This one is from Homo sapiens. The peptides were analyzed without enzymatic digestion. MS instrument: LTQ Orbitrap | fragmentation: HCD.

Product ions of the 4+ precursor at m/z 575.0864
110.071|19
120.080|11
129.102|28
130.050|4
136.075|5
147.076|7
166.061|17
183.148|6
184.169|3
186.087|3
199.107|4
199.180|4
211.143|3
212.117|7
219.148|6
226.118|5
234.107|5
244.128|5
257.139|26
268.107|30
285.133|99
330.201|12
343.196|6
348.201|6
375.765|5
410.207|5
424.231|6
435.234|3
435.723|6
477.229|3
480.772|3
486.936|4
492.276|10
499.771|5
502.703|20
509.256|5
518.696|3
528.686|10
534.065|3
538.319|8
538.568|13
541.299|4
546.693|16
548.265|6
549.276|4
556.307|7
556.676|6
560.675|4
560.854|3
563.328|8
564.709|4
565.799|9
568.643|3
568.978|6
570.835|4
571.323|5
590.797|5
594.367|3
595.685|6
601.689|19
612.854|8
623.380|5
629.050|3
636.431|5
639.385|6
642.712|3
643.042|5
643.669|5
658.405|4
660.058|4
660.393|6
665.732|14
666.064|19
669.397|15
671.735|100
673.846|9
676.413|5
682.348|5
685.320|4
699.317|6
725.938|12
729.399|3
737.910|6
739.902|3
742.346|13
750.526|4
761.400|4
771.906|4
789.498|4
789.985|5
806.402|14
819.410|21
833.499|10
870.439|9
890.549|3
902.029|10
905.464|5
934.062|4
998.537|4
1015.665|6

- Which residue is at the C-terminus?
  Residue: glutamine (Q).

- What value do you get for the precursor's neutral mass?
  2296.316 Da, obtained as 4 × (m/z − 1.00728).

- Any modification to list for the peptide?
  No modification to report.

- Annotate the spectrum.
  147.076 y1; 234.107 y2; 477.229 y4; 548.265 y5; 685.320 y6; 742.346 y7; 870.439 y8; 435.723 y8^2; 998.537 y9; 499.771 y9^2; 556.307 y10^2; 612.854 y11^2; 669.397 y12^2; 725.938 y13^2; 789.985 y14^2; 833.499 y15^2; 902.029 y16^2; 601.689 y16^3; 639.385 y17^3; 671.735 y18^3; 538.319 y19^4; 285.133 b2; 424.231 b7^2; 480.772 b8^2; 130.050 y1-17; 660.393 y12-18^2; 257.139 a2; 183.148 int PL-28; 211.143 int PL; 244.128 int KD; 348.201 int HPL; 435.234 int PLHS; 563.328 int PLHSK; 676.413 int PLHSKI; 110.071 immonium H; 120.080 immonium F; 538.568 y19^4 iso1

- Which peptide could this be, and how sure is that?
  FHPLHSKIIIIKKGHAKDSQ [high, 99%]